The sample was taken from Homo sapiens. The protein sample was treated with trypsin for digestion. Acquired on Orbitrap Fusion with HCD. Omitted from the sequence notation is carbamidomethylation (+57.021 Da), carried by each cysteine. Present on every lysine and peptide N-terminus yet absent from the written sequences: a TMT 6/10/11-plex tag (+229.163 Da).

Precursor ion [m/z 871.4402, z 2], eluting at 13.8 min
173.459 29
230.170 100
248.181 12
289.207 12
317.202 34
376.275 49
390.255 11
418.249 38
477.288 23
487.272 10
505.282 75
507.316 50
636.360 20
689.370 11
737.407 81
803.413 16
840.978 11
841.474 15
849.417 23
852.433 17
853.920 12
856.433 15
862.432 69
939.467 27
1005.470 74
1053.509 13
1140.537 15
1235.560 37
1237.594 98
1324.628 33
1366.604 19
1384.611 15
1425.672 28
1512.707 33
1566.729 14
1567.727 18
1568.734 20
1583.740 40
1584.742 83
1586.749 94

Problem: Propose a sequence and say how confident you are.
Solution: STSPSNSDTEMK, 0.99

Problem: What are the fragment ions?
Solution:
376.275 y1
507.316 y2
636.360 y3
737.407 y4
852.433 y5
939.467 y6
1053.509 y7
1140.537 y8
1237.594 y9
1324.628 y10
1425.672 y11
317.202 b1
418.249 b2
505.282 b3
689.370 b5
803.413 b6
1005.470 b8
1235.560 b10
1366.604 b11
487.272 b3-H2O
289.207 a1
390.255 a2
477.288 a3
862.432 prec-H2O++
230.170 cleaved tag

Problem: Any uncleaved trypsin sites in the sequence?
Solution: None were missed.